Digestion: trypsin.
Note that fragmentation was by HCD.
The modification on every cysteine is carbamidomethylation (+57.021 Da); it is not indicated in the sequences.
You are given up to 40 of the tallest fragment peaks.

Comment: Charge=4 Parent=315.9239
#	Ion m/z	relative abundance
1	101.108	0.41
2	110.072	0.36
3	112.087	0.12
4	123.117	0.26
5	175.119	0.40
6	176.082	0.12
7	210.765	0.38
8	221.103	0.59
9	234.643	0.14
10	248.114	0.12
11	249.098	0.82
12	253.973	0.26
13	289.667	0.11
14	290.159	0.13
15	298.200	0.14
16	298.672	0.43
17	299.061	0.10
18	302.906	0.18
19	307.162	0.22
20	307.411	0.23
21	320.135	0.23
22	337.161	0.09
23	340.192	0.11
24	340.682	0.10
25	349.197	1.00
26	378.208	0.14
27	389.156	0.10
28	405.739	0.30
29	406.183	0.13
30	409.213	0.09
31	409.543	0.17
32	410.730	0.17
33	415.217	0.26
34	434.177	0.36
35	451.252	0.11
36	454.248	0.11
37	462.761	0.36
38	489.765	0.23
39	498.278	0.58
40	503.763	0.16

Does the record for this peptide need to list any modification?
Negative.

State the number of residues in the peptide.
It contains 10 residues.

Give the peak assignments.
110.072 [imm(H)], 112.087 [imm(R-NH3)], 175.119 [y(1)], 234.643 [y(3)++], 248.114 [b(2)-H2O], 249.098 [b(2)-NH3], 290.159 [y(4)-NH3++], 298.672 [y(4)++], 320.135 [b(3)-NH3], 337.161 [b(3)], 340.192 [y(5)-H2O++], 340.682 [y(5)-NH3++], 349.197 [y(5)++], 378.208 [y(9)+++], 405.739 [y(6)++], 434.177 [b(4)-NH3], 451.252 [y(3)-NH3], 454.248 [y(7)-NH3++], 462.761 [y(7)++], 489.765 [y(8)-NH3++], 498.278 [y(8)++]

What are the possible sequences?
* QHANLTQHRR, probability 0.99

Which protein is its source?
Myeloid zinc finger 1 (MZF1, P28698), residues 664 to 673.